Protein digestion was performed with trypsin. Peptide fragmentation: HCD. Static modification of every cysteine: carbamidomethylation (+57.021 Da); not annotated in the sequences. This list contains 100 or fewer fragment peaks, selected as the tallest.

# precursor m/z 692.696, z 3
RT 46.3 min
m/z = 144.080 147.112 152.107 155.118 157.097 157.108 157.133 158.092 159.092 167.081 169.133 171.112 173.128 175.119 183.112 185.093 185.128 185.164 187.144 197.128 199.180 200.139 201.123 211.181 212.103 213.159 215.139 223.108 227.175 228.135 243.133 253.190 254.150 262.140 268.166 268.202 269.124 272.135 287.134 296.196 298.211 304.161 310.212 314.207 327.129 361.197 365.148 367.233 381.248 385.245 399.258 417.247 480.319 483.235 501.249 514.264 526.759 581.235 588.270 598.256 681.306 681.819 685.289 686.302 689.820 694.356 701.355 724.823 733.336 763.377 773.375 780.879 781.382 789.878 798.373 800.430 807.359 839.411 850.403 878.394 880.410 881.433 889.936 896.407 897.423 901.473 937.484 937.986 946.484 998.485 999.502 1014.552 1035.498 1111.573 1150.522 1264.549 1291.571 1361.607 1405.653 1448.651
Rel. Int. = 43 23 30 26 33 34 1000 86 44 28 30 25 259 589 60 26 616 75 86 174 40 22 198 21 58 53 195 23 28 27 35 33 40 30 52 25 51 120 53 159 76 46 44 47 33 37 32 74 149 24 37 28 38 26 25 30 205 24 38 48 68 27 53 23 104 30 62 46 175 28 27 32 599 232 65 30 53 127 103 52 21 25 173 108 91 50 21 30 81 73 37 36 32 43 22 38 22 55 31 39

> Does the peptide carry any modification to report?
The answer is no.

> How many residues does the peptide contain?
A total of 18 residues.

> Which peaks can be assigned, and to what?
  157.097 int(SP-CO)
  157.108 y1-H2O+
  157.133 a2+
  158.092 y1-NH3+
  167.081 int(SP-H2O)
  173.128 int(TV-CO)
  175.119 y1+
  183.112 int(TV-H2O)
  185.093 int(SP)
  185.128 b2+
  185.164 int(VL-CO)
  187.144 int(LT-CO)
  197.128 int(LT-H2O)
  199.180 int(IL-CO)
  201.123 int(TV)
  212.103 int(PN)
  213.159 int(VL)
  215.139 int(LT)
  227.175 int(IL)
  243.133 int(LE)
  272.135 int(DR)
  287.134 y2-NH3+
  296.196 int(LTV-H2O)
  298.211 b3+
  304.161 y2+
  314.207 int(LTV)
  327.129 int(PND)
  365.148 int(NSY)
  381.248 b4-H2O+
  399.258 b4+
  417.247 y3+
  480.319 b5-H2O+
  514.264 y4-H2O+
  526.759 y8++
  681.306 y11-NH3++
  689.820 y11++
  724.823 y12-NH3++
  733.336 y12++
  780.879 y13-H2O++
  789.878 y13++
  839.411 y14++
  878.394 y7-H2O+
  889.936 y15++
  896.407 y7+
  946.484 y16++
  1264.549 y10-NH3+
  1361.607 y11-NH3+

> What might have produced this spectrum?
  AILTVLSPNDRNSYDLER | 0.99

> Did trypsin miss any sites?
Missed sites: 1, after R11.

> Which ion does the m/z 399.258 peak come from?
m/z 399.258 represents b4+, namely the first 4 residues (AILT), charge 1+.

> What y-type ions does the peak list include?
y1, y2, y3, y7, y8, y11, y12, y13, y14, y15 and y16.

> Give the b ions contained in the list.
b2, b3 and b4.